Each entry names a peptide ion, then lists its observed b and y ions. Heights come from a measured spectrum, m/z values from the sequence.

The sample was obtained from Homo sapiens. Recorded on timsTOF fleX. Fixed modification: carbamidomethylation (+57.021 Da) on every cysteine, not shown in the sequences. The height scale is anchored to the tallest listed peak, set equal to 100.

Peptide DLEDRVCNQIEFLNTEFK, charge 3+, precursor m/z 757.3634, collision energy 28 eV
294.18,52 <y2>;358.16,47 <b3>;423.22,40 <y3>;524.27,38 <y4>;565.75,50 <b9 2+>;570.80,78 <y9 2+>;
622.29,90 <b10 2+>;629.29,15 <b5>;638.31,83 <y5>;686.81,100 <b11 2+>;691.85,56 <y11 2+>;728.36,23 <b6>;
751.40,41 <y6>;760.35,36 <b12 2+>;816.89,25 <b13 2+>;873.91,26 <b14 2+>;888.39,55 <b7>;898.47,48 <y7>;
899.45,31 <y14 2+>;956.96,51 <y15 2+>;1002.43,27 <b8>;1021.49,35 <y16 2+>;1027.51,32 <y8>;1062.49,61 <b17 2+>;
1130.49,21 <b9>;1140.59,44 <y9>;1243.57,42 <b10>

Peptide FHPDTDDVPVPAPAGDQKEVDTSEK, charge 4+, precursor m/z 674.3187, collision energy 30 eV
702.34,15 <y13 2+>;737.85,100 <y14 2+>;786.38,59 <y15 2+>;828.32,34 <b7>;835.92,52 <y16 2+>;884.44,18 <y17 2+>;
927.38,71 <b8>

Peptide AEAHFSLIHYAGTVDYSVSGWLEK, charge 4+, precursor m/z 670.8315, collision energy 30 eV
389.24,35 <y3>;409.18,5 <b4>;409.72,47 <y7 2+>;503.76,50 <b9 2+>;534.77,55 <y9 2+>;556.25,18 <b5>;
575.32,36 <y4>;620.81,72 <b11 2+>;632.34,33 <y5>;643.28,29 <b6>;649.32,48 <b12 2+>;699.84,54 <b13 2+>;
719.37,43 <y6>;749.38,100 <b14 2+>;756.37,15 <y14 2+>;806.89,67 <b15 2+>;818.44,46 <y7>;869.45,20 <b8>;
888.42,74 <b16 2+>;905.47,50 <y8>;906.43,27 <y16 2+>;931.94,40 <b17 2+>;1006.51,18 <b9>;1068.54,7 <y9>;
1297.63,19 <b12>

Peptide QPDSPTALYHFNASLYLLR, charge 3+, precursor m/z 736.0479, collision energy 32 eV
401.29,85 <y3>;617.34,67 <y10 2+>;629.30,33 <b11 2+>;698.87,32 <y11 2+>;755.41,61 <y12 2+>;764.47,41 <y6>;
790.93,83 <y13 2+>;835.50,35 <y7>;841.46,100 <y14 2+>;889.98,93 <y15 2+>;933.50,87 <y16 2+>;949.55,32 <y8>;
991.01,71 <y17 2+>;1016.51,16 <b18 2+>;1096.61,55 <y9>

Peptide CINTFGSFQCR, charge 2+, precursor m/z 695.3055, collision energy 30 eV
697.31,71 <y5>;754.33,100 <y6>;901.40,100 <y7>;1002.45,57 <y8>;1116.49,35 <y9>

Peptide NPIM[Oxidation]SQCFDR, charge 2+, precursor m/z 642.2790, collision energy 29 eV
325.19,100 <b3>;437.21,55 <y3>;472.22,68 <b4>;559.25,50 <b5>;597.24,86 <y4>;725.30,82 <y5>;
812.34,28 <y6>;959.37,71 <y7>;1072.46,54 <y8>;1109.44,72 <b9>

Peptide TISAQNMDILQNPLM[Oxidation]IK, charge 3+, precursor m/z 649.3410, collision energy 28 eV
260.20,69 <y2>;407.23,30 <y3>;615.31,32 <b6>;617.37,66 <y5>;731.41,100 <y6>;859.47,48 <y7>;
861.38,49 <b8>;866.44,73 <y15 2+>;1087.55,67 <b10>;1200.67,30 <y10>

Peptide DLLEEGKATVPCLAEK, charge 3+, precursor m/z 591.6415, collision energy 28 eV
229.12,48 <b2>;342.20,41 <b3>;347.19,43 <y3>;359.18,40 <y6 2+>;460.28,46 <y4>;479.25,60 <b9 2+>;
587.32,35 <y11 2+>;620.31,23 <y5>;651.84,45 <y12 2+>;657.31,14 <b6>;716.36,51 <y13 2+>;717.36,100 <y6>;
772.90,57 <y14 2+>;785.40,16 <b7>;816.43,62 <y7>;856.44,38 <b8>;917.48,18 <y8>;957.49,27 <b9>;
988.51,6 <y9>;1056.56,23 <b10>

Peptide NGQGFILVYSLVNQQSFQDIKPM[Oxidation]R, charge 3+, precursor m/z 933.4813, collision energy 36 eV
357.15,50 <b4>;504.22,68 <b5>;617.30,69 <b6>;660.39,49 <y5>;803.90,24 <y13 2+>;829.46,51 <b8>;
985.49,100 <y16 2+>;1035.03,73 <y17 2+>;1091.57,88 <y18 2+>;1148.11,68 <y19 2+>;1221.65,57 <y20 2+>;1250.16,61 <y21 2+>

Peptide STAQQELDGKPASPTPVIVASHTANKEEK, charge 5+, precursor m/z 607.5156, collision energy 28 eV
388.18,43 <b4>;410.21,45 <y7 2+>;516.24,46 <b5>;522.26,47 <y9 2+>;529.76,54 <b10 2+>;533.29,7 <y4>;
557.78,44 <y10 2+>;607.31,85 <y11 2+>;613.80,36 <b12 2+>;645.28,14 <b6>;647.34,33 <y5>;657.32,52 <b13 2+>;
663.85,54 <y12 2+>;713.39,7 <y13 2+>;718.37,32 <y6>;756.37,42 <b15 2+>;758.37,22 <b7>;761.91,100 <y14 2+>;
812.44,49 <y15 2+>;819.42,85 <y7>;854.43,44 <b17 2+>;860.97,35 <y16 2+>;873.39,16 <b8>;930.42,30 <b9>;
956.48,17 <y8>;988.53,43 <y19 2+>;1043.51,56 <y9>;1058.51,22 <b10>;1114.55,28 <y10>;1213.62,22 <y11>

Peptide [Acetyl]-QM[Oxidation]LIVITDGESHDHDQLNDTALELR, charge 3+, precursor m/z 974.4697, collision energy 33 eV
417.25,8 <y3>;972.51,68 <b8>;975.45,93 <y17 2+>;1161.02,83 <b20 2+>;1196.54,100 <b21 2+>;1253.08,28 <b22 2+>

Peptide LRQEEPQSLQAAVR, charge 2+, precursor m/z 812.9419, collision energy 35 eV
656.34,75 <b5>;969.55,100 <y9>;1098.59,43 <y10>;1227.63,66 <y11>;1280.66,34 <b11>

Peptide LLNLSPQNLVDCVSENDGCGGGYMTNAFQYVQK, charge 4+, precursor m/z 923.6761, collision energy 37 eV
275.17,25 <y2>;341.22,12 <b3>;454.30,54 <b4>;537.30,100 <y4>;541.33,60 <b5>;549.78,87 <y9 2+>;
638.39,52 <b6>;665.36,35 <y5>;782.37,86 <y14 2+>;812.43,13 <y6>;880.49,11 <b8>;883.47,61 <y7>;
890.89,80 <y16 2+>;948.41,13 <y17 2+>;993.57,27 <b9>;997.51,69 <y8>;1092.64,54 <b10>;1098.56,50 <y9>;
1163.00,21 <y21 2+>;1229.60,14 <y10>;1392.66,18 <y11>;1449.68,85 <y12>;1619.70,11 <y29 2+>